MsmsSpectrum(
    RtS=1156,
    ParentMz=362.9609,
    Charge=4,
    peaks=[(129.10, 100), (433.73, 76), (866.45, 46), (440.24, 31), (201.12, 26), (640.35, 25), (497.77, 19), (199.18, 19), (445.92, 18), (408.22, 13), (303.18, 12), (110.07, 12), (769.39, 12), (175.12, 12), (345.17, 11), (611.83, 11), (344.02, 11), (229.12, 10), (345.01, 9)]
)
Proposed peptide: ILDIKPESLHQR
Posterior probability: 0.99
Mods: none
Chemical formula: C64H109N19O19
Theoretical neutral mass: 1447.8147 Da
Error: -0.2 ppm
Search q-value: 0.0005
Order taken from the database: D3-I4, S8-L9
Fragment matches: 175.12 -> y1 | 303.18 -> y2 | 440.24 -> y3 | 640.35 -> y5 | 769.39 -> y6 | 866.45 -> y7 | 433.73 -> y7(2+) | 497.77 -> y8(2+) | 611.83 -> y10(2+) | 408.22 -> y10(3+) | 445.92 -> y11(3+) | 199.18 -> a2 | 201.12 -> SL internal | 229.12 -> LD internal | 110.07 -> imm H

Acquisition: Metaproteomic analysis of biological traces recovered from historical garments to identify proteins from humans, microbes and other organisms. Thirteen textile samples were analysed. Sample details: material: biological traces on historical clothing; extract: SDS-PAGE single band, trypsin digest. Peptides were generated by digestion with trypsin. Data were collected on Orbitrap Astral.